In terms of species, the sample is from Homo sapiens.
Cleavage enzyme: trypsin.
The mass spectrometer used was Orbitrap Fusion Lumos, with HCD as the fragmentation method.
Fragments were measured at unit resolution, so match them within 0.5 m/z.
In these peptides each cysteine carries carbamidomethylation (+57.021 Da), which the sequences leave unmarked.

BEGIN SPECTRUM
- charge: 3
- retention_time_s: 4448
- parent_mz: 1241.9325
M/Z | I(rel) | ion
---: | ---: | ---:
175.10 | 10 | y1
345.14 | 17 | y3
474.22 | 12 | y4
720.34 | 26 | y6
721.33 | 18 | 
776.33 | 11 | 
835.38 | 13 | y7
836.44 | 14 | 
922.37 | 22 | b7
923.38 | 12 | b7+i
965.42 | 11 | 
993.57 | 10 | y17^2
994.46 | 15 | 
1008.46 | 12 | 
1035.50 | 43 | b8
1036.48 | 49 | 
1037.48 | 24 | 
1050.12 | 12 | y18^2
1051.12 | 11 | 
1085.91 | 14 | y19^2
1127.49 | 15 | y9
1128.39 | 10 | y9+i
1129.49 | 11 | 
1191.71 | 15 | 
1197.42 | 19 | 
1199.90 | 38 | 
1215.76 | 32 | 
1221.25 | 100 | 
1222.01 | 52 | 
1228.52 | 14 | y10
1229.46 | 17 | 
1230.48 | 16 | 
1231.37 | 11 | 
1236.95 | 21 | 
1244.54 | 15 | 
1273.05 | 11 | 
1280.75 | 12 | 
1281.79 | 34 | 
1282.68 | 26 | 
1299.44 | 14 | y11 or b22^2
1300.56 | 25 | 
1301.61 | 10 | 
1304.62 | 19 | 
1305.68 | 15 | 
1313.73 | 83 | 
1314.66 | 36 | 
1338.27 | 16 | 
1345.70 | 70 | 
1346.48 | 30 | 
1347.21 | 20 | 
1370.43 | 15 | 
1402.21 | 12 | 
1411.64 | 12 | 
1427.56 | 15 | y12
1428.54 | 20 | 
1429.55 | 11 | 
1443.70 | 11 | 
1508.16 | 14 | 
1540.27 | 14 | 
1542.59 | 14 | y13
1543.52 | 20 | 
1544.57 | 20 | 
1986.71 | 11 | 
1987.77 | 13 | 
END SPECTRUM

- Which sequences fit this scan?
  #1 KIEFEQFLPM(+15.99)M(+15.99)QAISNNKDQATYEDFVEGLR - almost certain, 99%

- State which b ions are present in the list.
  b7 and b8.